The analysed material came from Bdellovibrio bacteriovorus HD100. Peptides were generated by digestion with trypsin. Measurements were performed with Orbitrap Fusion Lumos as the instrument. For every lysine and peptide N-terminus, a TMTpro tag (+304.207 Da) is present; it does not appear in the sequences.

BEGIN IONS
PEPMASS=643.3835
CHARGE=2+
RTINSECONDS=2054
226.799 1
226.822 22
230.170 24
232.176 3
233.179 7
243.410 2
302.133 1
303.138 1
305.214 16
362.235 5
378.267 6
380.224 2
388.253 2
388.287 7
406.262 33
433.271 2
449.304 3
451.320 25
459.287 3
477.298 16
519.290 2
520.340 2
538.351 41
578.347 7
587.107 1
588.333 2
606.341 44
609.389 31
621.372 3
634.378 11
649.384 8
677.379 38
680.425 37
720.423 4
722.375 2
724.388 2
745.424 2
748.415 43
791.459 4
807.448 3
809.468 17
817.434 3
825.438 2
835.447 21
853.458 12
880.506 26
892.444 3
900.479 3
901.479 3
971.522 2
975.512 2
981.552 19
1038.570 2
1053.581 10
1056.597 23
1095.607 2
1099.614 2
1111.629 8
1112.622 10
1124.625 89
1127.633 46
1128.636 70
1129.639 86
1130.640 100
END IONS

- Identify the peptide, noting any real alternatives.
  1. TAEAASK [99%]

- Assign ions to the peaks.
  305.214 = tag ion | 378.267 = a(1) | 406.262 = b(1) | 449.304 = a(2) | 451.320 = y(1) | 459.287 = b(2)-H2O | 477.298 = b(2) | 520.340 = y(2)-H2O | 538.351 = y(2) | 578.347 = a(3) | 588.333 = b(3)-H2O | 606.341 = b(3) | 609.389 = y(3) | 634.378 = precursor-H2O^2+ | 649.384 = a(4) | 677.379 = b(4) | 680.425 = y(4) | 720.423 = a(5) | 748.415 = b(5) | 791.459 = y(5)-H2O | 807.448 = a(6) | 809.468 = y(5) | 817.434 = b(6)-H2O | 835.447 = b(6) | 880.506 = y(6)